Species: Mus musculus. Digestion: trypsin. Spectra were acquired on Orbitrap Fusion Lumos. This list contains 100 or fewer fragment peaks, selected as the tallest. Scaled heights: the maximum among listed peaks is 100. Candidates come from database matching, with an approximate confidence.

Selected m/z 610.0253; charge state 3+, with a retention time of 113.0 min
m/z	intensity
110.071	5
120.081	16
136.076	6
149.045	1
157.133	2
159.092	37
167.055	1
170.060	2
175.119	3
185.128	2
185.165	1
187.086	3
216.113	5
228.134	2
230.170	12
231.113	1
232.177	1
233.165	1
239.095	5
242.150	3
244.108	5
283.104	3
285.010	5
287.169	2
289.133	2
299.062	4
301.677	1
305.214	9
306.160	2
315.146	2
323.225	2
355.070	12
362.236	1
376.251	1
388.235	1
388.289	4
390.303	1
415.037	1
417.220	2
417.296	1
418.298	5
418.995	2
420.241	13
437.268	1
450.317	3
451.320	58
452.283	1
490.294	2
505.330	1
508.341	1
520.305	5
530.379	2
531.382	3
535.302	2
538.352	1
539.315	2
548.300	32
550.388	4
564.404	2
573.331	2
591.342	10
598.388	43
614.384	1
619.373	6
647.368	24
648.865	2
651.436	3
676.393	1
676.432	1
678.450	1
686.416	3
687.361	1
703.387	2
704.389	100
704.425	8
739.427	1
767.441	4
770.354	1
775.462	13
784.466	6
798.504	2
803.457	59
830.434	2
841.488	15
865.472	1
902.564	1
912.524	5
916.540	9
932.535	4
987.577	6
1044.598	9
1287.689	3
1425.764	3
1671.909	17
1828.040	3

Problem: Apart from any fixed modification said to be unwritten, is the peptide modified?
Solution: Yes, specifically a TMTpro tag on the N-terminus and a TMTpro tag on K11.

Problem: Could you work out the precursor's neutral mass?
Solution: Result 1827.054 Da; calc: (m/z − 1.00728) × 3.

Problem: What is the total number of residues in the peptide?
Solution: Its length is 11 residues.

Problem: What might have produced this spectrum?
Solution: {"(tmtpro)-DQVGVLAGWFK(tmtpro)": 0.99}

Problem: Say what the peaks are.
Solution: 451.320: y1 | 598.388: y2 | 784.466: y3 | 841.488: y4 | 912.524: y5 | 420.241: b1 | 548.300: b2 | 647.368: b3 | 704.389: b4 | 803.457: b5 | 916.540: b6 | 987.577: b7 | 1044.598: b8 | 767.441: y3-NH3 | 687.361: b4-NH3 | 520.305: a2 | 619.373: a3 | 676.393: a4 | 775.462: a5 | 157.133: int(LA-CO) | 185.128: int(LA) | 216.113: int(GW-CO) | 228.134: int(QV) | 242.150: int(LAG) | 244.108: int(GW) | 315.146: int(AGW) | 120.081: imm. F | 159.092: imm. W | 305.214: tag ion

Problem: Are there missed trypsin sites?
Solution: No site was missed.

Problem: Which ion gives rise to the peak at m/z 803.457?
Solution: m/z 803.457 is due to b5, that is, the first 5 residues (DQVGV), charge 1+.